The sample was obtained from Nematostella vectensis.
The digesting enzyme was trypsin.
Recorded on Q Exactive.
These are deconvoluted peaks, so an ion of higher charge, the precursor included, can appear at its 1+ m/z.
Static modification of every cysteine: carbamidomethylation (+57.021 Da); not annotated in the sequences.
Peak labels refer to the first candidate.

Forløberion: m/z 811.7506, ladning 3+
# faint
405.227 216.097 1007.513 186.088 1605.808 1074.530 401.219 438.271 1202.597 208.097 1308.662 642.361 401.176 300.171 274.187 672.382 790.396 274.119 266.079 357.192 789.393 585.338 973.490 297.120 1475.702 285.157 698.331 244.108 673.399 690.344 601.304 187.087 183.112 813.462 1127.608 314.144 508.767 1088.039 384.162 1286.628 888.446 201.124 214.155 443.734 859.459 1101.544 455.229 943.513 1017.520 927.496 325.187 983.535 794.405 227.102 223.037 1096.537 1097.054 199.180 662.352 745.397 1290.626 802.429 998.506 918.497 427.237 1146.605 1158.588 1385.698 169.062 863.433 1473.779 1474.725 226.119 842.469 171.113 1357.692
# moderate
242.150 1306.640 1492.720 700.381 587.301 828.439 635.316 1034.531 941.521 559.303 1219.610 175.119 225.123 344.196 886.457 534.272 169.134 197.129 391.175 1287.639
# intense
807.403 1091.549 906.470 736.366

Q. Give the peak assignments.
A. y1 +R at 175.12 | y2 +V at 274.19 | y3 +M at 405.23 | y4 +E at 534.27 | y5 +T at 635.32 | y6 +T at 736.37 | y7 +A at 807.40 | y8 +V at 906.47 | y9 +Q at 1034.53 | y10 +G at 1091.55 | y11 +Q at 1219.61 | y12 +S at 1306.64 | y13 +W at 1492.72 | y14 +I at 1605.81 | b2 +IQ at 242.15 | b4 +PV at 438.27 | b5 +F at 585.34 | b6 +G at 642.36 | b7 +W at 828.44 | b8 +I at 941.52 | b9 +W at 1127.61 | y7-H2O at 789.39 | y9-H2O^2 at 508.77 | y10-NH3 at 1074.53 | y11-H2O^2 at 601.30 | y13-NH3 at 1475.70 | y14-H2O^2 at 794.41 | y19-NH3^2 at 1088.04 | b2-NH3 at 225.12 | a2 at 214.16 | PV-CO internal at 169.13 | VA internal at 171.11 | QG internal at 186.09 | PV internal at 197.13 | SQ internal at 216.10 | QP internal at 226.12 | GW internal at 244.11 | WS internal at 274.12 | GQV internal at 285.16 | WI internal at 300.17 | QGQ internal at 314.14 | QPV internal at 325.19 | PVF internal at 344.20 | GWI internal at 357.19 | FGW internal at 391.18 | SQGQ internal at 401.18 | PVFG internal at 401.22 | PVFGW internal at 587.30 | PVFGWI internal at 700.38

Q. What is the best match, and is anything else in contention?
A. IQPVFGWIWSQGQVATTEMVR - very high, 99%

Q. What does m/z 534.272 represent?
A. Peak m/z 534.272 -> y4: the last 4 residues (EMVR), charge 1+.

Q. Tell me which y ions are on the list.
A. y1, y2, y3, y4, y5, y6, y7, y8, y9, y10, y11, y12, y13 and y14.

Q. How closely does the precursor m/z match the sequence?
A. We calculate m/z 811.7510, so the error is -0.5 ppm.

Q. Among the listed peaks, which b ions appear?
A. b2, b4, b5, b6, b7, b8 and b9.